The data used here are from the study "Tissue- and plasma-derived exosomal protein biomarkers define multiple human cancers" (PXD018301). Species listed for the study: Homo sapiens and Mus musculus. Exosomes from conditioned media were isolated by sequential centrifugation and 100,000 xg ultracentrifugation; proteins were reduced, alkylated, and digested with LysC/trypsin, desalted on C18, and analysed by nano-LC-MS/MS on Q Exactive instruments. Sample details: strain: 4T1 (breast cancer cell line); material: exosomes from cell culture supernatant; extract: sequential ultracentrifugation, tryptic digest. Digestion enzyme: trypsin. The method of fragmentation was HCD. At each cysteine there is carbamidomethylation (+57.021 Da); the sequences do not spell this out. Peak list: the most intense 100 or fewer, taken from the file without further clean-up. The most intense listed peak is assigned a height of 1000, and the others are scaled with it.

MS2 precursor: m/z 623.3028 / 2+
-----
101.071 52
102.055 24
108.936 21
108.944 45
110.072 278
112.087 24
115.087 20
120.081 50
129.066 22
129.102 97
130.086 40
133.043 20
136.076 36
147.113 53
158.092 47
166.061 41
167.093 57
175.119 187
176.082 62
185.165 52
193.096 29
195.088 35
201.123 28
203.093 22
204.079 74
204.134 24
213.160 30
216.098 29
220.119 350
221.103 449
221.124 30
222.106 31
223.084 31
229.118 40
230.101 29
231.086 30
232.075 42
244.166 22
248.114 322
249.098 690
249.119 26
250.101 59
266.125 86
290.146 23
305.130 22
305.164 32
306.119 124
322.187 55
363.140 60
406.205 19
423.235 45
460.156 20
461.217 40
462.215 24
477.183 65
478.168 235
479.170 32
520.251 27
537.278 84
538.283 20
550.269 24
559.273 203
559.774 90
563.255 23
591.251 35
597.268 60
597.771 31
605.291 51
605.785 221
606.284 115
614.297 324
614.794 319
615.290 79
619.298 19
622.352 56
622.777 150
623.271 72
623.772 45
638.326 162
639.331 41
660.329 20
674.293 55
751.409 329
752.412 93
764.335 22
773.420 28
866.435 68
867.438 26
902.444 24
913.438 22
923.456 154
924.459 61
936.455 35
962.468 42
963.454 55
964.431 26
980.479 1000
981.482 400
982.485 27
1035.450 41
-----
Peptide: QHGGDLTNTFR (prob. 99%)
Monoisotopic mass: 1244.5898 Da
Precursor mass error: +1.0 ppm
Intensity explained: 68%
Cleavages seen: 10 of 10
Protein match: Integrin alpha-2 (Itga2, Q62469)
Location: 241-251
Taxon: Mus musculus
Fragment matches:
175.119,y1
322.187,y2
423.235,y3
537.278,y4
638.326,y5
751.409,y6
866.435,y7
923.456,y8
980.479,y9
559.273,y10^2
266.125,b2
158.092,y1-17
305.164,y2-17
406.205,y3-17
520.251,y4-17
962.468,y9-18
963.454,y9-17
550.269,y10-18^2
248.114,b2-18
249.098,b2-17
306.119,b3-17
363.140,b4-17
477.183,b5-18
478.168,b5-17
591.251,b6-17
101.071,a1
614.297,prec-18^2
167.093,int HG-28
195.088,int HG
201.123,int DL-28
216.098,int TN
229.118,int DL
110.072,imm. H
112.087,imm. R-17
120.081,imm. F
249.119,b2-18 iso1
250.101,b2-17 iso1
479.170,b5-17 iso1
538.283,y4 iso1
559.774,y10^2 iso1
614.794,prec-18^2 iso1
615.290,prec-18^2 iso2
639.331,y5 iso1
752.412,y6 iso1
867.438,y7 iso1
924.459,y8 iso1
981.482,y9 iso1
982.485,y9 iso2